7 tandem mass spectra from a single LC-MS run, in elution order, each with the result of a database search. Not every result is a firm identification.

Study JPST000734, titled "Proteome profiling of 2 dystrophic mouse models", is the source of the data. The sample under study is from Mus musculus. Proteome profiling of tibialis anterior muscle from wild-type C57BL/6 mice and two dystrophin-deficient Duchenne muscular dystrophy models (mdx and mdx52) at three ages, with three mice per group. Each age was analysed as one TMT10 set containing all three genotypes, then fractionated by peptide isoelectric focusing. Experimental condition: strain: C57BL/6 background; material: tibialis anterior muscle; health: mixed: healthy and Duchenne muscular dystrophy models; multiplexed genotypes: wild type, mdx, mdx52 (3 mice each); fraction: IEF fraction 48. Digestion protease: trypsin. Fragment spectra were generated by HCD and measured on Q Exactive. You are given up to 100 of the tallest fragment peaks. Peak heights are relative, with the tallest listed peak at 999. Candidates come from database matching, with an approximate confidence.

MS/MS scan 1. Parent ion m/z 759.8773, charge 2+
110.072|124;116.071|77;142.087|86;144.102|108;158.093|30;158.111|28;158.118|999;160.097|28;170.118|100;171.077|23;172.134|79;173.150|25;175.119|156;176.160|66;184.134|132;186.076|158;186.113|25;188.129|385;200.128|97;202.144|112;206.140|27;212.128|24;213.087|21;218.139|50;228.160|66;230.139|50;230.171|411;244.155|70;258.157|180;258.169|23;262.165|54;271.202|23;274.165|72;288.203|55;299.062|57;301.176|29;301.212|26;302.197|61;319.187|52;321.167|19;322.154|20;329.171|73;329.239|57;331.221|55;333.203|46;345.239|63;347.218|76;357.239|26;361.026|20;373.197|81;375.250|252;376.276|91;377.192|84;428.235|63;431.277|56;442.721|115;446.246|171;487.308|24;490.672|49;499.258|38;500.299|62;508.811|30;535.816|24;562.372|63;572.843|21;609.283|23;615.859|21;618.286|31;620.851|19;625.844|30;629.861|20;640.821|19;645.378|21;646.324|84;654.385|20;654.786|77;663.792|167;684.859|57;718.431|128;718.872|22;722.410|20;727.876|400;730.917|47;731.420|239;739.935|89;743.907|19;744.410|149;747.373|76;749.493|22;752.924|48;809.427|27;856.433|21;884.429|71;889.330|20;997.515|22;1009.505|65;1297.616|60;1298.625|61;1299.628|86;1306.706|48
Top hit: [TMT6plex]-TDAETHLAEM[Oxidation]R
Est. probability: 90%
Peak identities: [(110.07, "immonium H"), (158.09, "y1-NH3"), (175.12, "y1"), (230.17, "intact tag"), (258.16, "y2-CH4SO"), (322.15, "y2"), (331.22, "b1"), (428.24, "b2-H2O"), (442.72, "b6++"), (446.25, "b2"), (499.26, "b7++"), (618.29, "y5-NH3"), (646.32, "b4"), (727.88, "precursor-CH4SO++"), (747.37, "b5"), (809.43, "y7-CH4SO"), (856.43, "a6"), (884.43, "b6"), (997.52, "b7"), (1009.51, "y9-CH4SO")]

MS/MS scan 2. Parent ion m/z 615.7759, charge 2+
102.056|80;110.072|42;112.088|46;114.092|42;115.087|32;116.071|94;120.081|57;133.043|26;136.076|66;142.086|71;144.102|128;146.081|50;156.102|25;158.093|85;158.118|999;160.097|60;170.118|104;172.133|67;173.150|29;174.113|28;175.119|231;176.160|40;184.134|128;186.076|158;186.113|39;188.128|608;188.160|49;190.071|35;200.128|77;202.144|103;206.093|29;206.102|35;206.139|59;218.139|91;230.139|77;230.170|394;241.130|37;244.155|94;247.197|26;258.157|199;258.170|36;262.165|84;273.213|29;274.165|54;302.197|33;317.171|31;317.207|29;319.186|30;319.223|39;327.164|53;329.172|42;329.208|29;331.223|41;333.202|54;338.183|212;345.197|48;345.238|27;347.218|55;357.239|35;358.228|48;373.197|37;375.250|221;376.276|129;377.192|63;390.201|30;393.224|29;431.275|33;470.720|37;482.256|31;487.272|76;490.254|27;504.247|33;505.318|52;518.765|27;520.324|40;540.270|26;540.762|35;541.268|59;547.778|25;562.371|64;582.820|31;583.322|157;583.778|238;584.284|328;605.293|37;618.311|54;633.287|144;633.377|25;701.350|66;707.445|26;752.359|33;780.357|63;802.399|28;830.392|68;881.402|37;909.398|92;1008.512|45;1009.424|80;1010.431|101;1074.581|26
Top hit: [TMT6plex]-C[Carbamidomethyl]NEFEM[Oxidation]R
Est. probability: 90%
Peak identities: [(102.06, "immonium E"), (112.09, "immonium R-NH3"), (120.08, "immonium F"), (133.04, "immonium C(cam)"), (158.09, "y1-NH3"), (175.12, "y1"), (230.17, "intact tag"), (258.16, "y2-CH4SO"), (390.20, "b1"), (504.25, "b2"), (583.78, "precursor-CH4SO++"), (584.28, "precursor-CH4SO++ 13C"), (605.29, "a3"), (633.29, "b3"), (752.36, "a4"), (780.36, "b4"), (881.40, "a5"), (909.40, "b5")]

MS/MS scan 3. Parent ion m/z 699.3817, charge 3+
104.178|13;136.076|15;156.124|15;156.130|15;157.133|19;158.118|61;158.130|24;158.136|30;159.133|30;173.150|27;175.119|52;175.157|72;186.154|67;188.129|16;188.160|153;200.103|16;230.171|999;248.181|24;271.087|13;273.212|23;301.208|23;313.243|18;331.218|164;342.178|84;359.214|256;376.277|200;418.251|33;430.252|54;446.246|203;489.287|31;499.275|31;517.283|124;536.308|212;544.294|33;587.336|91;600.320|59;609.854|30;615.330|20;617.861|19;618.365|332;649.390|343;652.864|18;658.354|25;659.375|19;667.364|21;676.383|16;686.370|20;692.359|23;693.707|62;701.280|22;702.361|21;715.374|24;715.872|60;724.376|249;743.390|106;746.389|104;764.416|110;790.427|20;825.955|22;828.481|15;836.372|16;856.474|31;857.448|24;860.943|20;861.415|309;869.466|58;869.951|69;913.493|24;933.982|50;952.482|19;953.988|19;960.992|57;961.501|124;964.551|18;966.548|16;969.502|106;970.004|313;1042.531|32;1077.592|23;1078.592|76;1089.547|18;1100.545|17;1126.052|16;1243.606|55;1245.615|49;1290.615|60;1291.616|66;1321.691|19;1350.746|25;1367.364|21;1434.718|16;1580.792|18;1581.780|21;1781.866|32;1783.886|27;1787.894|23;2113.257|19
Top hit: [TMT6plex]-ESATQDNK[TMT6plex]DIC[Carbamidomethyl]K[TMT6plex]
Est. probability: 99%
Peak identities: [(230.17, "intact tag"), (331.22, "a1"), (359.21, "b1"), (376.28, "y1"), (418.25, "a2"), (446.25, "b2"), (489.29, "a3"), (499.28, "b3-H2O"), (517.28, "b3"), (536.31, "y2"), (587.34, "int. DNK[TMT6plex]"), (600.32, "b4-H2O"), (609.85, "y6-NH3++"), (618.37, "y6++"), (649.39, "y3"), (658.35, "b8-NH3++"), (667.36, "y7-NH3++"), (693.71, "precursor-NH3+++"), (702.36, "int. DNK[TMT6plex]D"), (715.37, "b9-H2O++"), (724.38, "b9++"), (746.39, "b5"), (764.42, "y4"), (790.43, "y9++"), (825.96, "y10++"), (860.94, "b11++"), (861.42, "b6"), (869.47, "y11++"), (1350.75, "y7")]

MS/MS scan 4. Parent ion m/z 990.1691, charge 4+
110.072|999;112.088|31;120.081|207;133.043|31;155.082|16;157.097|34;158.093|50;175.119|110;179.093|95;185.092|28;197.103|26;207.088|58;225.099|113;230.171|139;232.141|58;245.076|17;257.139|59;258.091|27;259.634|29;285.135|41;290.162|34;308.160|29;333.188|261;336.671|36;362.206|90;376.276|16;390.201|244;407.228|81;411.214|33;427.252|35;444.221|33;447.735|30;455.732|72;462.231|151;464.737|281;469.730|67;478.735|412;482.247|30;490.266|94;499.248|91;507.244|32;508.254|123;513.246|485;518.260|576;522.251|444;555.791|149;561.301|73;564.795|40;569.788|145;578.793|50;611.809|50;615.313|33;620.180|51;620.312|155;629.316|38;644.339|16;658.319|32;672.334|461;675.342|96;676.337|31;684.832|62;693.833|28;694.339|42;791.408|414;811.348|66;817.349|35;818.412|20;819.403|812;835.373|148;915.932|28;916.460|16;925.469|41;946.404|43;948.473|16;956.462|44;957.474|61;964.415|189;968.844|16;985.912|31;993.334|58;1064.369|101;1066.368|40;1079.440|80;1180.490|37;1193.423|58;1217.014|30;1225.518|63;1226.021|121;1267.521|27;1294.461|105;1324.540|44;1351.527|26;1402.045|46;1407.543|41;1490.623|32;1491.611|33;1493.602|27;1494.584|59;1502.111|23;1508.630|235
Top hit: [TMT6plex]-C[Carbamidomethyl]QPGFHSLTEAGC[Carbamidomethyl]RPC[Carbamidomethyl]SC[Carbamidomethyl]DPSGSTDEC[Carbamidomethyl]NVETGR
Est. probability: 99%
Peak identities: [(110.07, "immonium H"), (112.09, "immonium R-NH3"), (120.08, "immonium F"), (133.04, "immonium C(cam)"), (155.08, "int. PG"), (157.10, "int. PS-CO"), (158.09, "y1-NH3"), (175.12, "y1"), (185.09, "int. PS"), (197.10, "int. HS-CO"), (207.09, "int. HS-H2O"), (225.10, "int. HS"), (230.17, "intact tag"), (232.14, "y2"), (245.08, "int. DE"), (257.14, "int. FH-CO"), (258.09, "int. PC[Carbamidomethyl]"), (285.14, "int. FH"), (333.19, "y3"), (362.21, "a1"), (390.20, "b1"), (444.22, "y4-H2O"), (462.23, "y4"), (469.73, "b6-H2O++"), (478.74, "b6++"), (490.27, "a2"), (513.25, "b7-H2O++"), (518.26, "b2"), (522.25, "b7++"), (561.30, "y5"), (569.79, "b8-H2O++"), (578.79, "b8++"), (615.31, "b3"), (620.18, "int. PC[Carbamidomethyl]SC[Carbamidomethyl]D"), (620.31, "b9-H2O++"), (629.32, "b9++"), (644.34, "a4"), (658.32, "y6-NH3"), (672.33, "b4"), (675.34, "y6"), (684.83, "b10-H2O++"), (693.83, "b10++"), (694.34, "b10++ 13C"), (791.41, "a5"), (817.35, "b19+++"), (819.40, "b5"), (835.37, "y7"), (915.93, "b14++"), (946.40, "y8-H2O"), (956.46, "b6"), (964.42, "y8"), (985.91, "precursor-NH3++++"), (1079.44, "y9"), (1180.49, "y10"), (1217.01, "b19-NH3++"), (1225.52, "b19++"), (1226.02, "b19++ 13C"), (1267.52, "y11"), (1324.54, "y12"), (1490.62, "y14-H2O"), (1491.61, "y14-NH3"), (1508.63, "y14")]

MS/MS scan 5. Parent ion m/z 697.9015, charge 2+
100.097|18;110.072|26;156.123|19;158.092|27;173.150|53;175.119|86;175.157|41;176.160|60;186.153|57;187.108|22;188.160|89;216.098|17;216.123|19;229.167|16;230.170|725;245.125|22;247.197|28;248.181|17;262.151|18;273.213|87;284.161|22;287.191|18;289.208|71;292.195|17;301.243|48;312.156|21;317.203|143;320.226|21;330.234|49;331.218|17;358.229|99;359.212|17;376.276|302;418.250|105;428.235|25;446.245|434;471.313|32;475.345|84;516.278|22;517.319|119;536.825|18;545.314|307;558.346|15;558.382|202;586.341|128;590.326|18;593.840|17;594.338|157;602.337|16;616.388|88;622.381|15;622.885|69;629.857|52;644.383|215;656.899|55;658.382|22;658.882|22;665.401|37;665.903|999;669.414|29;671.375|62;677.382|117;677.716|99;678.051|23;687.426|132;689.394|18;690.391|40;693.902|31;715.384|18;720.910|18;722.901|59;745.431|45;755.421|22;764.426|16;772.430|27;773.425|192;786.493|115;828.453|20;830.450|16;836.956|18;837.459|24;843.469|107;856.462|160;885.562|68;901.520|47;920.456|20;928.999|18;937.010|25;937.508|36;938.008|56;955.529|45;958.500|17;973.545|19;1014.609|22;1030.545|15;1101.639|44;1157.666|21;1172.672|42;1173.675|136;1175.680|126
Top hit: [TMT6plex]-SEVVEM[Oxidation]VK[TMT6plex]
Est. probability: 99%
Peak identities: [(230.17, "intact tag"), (289.21, "a1"), (317.20, "b1"), (376.28, "y1"), (418.25, "a2"), (428.24, "b2-H2O"), (446.25, "b2"), (475.35, "y2"), (517.32, "a3"), (545.31, "b3"), (558.38, "y3-CH4SO"), (616.39, "a4"), (622.38, "y3"), (644.38, "b4"), (665.90, "precursor-CH4SO++"), (687.43, "y4-CH4SO"), (689.39, "precursor-NH3++"), (745.43, "a5"), (755.42, "b5-H2O"), (773.43, "b5"), (786.49, "y5-CH4SO"), (856.46, "b6-CH4SO"), (885.56, "y6-CH4SO"), (920.46, "b6"), (955.53, "b7-CH4SO"), (1014.61, "y7-CH4SO")]

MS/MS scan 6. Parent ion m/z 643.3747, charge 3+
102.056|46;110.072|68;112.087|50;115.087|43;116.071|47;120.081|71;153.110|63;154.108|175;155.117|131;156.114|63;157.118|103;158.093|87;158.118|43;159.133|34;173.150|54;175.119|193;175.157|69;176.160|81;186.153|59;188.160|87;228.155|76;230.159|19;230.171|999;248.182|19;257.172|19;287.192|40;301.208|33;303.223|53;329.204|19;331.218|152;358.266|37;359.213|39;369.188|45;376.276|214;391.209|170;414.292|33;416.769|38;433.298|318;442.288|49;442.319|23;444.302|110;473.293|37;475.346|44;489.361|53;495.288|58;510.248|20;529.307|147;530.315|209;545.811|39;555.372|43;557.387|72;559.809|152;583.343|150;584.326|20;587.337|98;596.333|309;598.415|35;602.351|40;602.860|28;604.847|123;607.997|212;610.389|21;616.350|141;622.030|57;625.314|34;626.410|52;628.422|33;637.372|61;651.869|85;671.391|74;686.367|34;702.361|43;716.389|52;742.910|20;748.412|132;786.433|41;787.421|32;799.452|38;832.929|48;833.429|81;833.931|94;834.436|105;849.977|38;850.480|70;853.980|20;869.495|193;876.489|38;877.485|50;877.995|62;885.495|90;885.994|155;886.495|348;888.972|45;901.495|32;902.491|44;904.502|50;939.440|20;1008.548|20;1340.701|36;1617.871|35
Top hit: [TMT6plex]-TELQRM[Oxidation]QPALALRR
Est. probability: 55%
Peak identities: [(102.06, "immonium E"), (112.09, "immonium R-NH3"), (158.09, "y1-NH3"), (175.12, "y1"), (230.17, "intact tag"), (303.22, "a1"), (331.22, "b1"), (444.30, "y3"), (628.42, "y5"), (637.37, "precursor-H2O+++"), (742.91, "b11++"), (799.45, "b12++")]

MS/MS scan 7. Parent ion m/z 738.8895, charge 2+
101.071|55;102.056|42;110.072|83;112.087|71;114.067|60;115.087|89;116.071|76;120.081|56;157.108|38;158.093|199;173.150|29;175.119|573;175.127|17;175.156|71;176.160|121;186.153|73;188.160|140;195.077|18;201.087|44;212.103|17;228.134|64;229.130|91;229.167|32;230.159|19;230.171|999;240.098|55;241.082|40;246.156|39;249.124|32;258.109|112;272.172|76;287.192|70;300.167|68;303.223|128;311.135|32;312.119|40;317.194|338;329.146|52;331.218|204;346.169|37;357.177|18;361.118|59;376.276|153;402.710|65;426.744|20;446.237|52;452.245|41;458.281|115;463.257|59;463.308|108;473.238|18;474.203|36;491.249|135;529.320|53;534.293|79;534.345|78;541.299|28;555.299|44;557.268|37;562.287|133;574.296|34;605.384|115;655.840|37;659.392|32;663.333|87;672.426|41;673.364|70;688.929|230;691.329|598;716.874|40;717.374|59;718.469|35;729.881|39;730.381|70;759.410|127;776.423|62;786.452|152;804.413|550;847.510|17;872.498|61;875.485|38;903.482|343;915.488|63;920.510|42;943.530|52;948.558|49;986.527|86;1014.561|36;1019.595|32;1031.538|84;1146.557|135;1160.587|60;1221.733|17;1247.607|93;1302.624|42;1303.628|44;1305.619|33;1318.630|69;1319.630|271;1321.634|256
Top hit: [TMT6plex]-TC[Carbamidomethyl]AELVQEAAR
Est. probability: 99%
Peak identities: [(101.07, "immonium Q"), (102.06, "immonium E"), (112.09, "immonium R-NH3"), (157.11, "y1-H2O"), (158.09, "y1-NH3"), (175.12, "y1"), (201.09, "int. AE"), (228.13, "int. VQ"), (229.13, "y2-NH3"), (230.17, "intact tag"), (240.10, "int. QE-H2O"), (246.16, "y2"), (258.11, "int. QE"), (300.17, "y3-NH3"), (303.22, "a1"), (311.14, "int. QEA-H2O"), (317.19, "y3"), (329.15, "int. QEA"), (331.22, "b1"), (357.18, "int. VQE"), (361.12, "int. C[Carbamidomethyl]AE"), (446.24, "y4"), (463.26, "a2"), (473.24, "b2-H2O"), (474.20, "int. C[Carbamidomethyl]AEL"), (491.25, "b2"), (534.29, "a3"), (557.27, "y5-NH3"), (562.29, "b3"), (574.30, "y5"), (663.33, "a4"), (673.36, "y6"), (691.33, "b4"), (729.88, "precursor-H2O++"), (730.38, "precursor-NH3++"), (776.42, "a5"), (786.45, "y7"), (804.41, "b5"), (875.49, "a6"), (903.48, "b6"), (915.49, "y8"), (986.53, "y9"), (1031.54, "b7"), (1146.56, "y10"), (1160.59, "b8")]